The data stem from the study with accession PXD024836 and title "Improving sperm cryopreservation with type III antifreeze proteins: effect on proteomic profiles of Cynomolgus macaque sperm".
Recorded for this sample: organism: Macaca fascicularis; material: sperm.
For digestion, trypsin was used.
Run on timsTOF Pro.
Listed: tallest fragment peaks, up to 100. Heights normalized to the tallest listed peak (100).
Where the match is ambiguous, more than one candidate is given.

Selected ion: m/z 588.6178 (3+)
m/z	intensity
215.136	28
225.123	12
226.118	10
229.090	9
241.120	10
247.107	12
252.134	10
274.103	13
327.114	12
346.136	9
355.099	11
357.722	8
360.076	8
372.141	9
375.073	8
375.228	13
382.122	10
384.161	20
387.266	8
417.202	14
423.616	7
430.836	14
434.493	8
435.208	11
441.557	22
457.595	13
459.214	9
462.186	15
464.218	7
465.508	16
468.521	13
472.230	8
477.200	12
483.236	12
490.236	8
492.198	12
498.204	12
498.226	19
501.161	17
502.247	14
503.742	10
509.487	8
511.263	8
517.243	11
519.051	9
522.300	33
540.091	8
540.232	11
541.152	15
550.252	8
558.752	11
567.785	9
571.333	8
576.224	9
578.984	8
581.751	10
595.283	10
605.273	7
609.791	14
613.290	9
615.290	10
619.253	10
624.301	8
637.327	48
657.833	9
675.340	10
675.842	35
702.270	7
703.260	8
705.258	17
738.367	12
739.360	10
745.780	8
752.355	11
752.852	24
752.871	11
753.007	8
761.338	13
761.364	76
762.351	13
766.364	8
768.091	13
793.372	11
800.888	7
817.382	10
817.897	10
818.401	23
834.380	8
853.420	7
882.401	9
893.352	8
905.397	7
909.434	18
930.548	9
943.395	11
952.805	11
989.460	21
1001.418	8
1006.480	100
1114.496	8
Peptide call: EIGDTNKPGNTDFSIR (99%)
Modifications: none
Formula: C74H118N22O28
Share of listed intensity explained: 34%
Backbone bonds with an ion: 10 of 15
Order not shown by the fragments: G3-D4, T5-N6, G9-N10, S14-R16
Peak labels: 375.228: y3, 522.300: y4, 637.327: y5, 738.367: y6, 909.434: y8, 1006.480: y9, 503.742: y9++, 567.785: y10++, 675.340: y12++, 761.364: y14++, 817.897: y15++, 989.460: y9-NH3, 752.355: y14-H2O++, 752.852: y14-NH3++, 225.123: b2-H2O, 498.226: b5-H2O, 215.136: a2, 459.214: int DTNK